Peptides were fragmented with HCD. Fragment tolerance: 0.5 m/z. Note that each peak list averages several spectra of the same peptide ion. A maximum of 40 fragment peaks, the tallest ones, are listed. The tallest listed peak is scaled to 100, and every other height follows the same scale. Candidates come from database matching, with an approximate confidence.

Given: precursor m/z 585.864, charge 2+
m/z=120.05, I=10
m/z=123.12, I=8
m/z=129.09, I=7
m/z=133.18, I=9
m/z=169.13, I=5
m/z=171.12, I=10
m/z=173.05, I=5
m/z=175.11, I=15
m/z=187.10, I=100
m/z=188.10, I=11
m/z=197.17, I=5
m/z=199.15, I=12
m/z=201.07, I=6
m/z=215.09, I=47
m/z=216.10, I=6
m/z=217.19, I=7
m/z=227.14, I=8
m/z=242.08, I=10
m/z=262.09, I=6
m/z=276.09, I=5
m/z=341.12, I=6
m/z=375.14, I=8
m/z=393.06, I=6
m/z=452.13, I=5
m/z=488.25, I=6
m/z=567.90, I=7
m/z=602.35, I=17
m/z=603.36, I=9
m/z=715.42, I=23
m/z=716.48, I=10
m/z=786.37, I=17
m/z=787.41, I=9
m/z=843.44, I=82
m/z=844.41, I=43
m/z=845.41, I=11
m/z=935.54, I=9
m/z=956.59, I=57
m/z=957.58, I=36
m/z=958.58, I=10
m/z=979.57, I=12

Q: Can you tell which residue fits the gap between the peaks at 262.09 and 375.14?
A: The step is 113.05; leucine or isoleucine (L/I) has residue mass 113.08 and matches it.

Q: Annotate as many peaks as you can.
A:
y1 175.11
y2 262.09
y3 375.14
y4 488.25
y5 602.35
y6 715.42
y7 786.37
y8 843.44
y9 956.59
b2 215.09
b2-H2O 197.17
b10-NH3 979.57
a2 187.10
y5 13C 603.36
y6 13C 716.48
y7 13C 787.41
y8 13C 844.41
y9 13C 957.58

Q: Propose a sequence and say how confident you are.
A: TLIGALNLLSR, probability 0.99

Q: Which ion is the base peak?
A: Ion: a2. m/z: 187.10. Corresponds to the first 2 residues (TL), charge 1+, minus CO.

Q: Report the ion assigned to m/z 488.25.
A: The ion y4 gives the peak at m/z 488.25; it corresponds to the last 4 residues (LLSR), charge 1+.